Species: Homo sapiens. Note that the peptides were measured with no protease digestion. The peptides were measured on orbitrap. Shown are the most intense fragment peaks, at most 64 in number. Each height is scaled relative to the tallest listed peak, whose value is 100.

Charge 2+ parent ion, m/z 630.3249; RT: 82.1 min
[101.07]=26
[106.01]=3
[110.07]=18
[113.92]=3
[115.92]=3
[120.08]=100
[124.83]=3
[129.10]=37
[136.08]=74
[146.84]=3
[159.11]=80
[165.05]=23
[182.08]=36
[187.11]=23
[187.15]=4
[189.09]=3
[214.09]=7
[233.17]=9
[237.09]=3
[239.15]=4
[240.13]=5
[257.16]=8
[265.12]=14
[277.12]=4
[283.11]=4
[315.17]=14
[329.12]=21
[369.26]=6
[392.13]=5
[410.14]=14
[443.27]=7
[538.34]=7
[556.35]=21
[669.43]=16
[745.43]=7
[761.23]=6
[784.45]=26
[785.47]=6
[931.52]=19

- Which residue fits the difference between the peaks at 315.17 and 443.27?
  A difference of 128.10 is observed; it matches lysine (K), residue mass 128.09.

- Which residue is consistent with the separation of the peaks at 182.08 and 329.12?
  The peaks are 147.04 apart, matching methionine (M) with oxidation with residue mass 147.04.

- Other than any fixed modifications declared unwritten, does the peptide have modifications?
  Yes. On the peptide: oxidation on M9.

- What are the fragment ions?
  101.07 -> imm(Q), 120.08 -> imm(F), 136.08 -> imm(Y), 159.11 -> a2, 182.08 -> y1, 187.11 -> b2, 257.16 -> int. QK, 265.12 -> y2-64, 315.17 -> b3, 329.12 -> y2, 410.14 -> int. DFM(ox), 443.27 -> b4, 538.34 -> b5-18, 556.35 -> b5, 669.43 -> b6, 784.45 -> b7, 931.52 -> b8

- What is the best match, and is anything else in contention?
  SVQKLIDFM(ox)Y
ID confidence: confident

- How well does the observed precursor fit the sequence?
  The computed m/z is 630.3207; the error is therefore +6.7 ppm.

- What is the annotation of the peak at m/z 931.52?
  Identity of m/z 931.52: b8 - the first 8 residues (SVQKLIDF), charge 1+.

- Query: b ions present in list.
  b2, b3, b4, b5, b6, b7 and b8.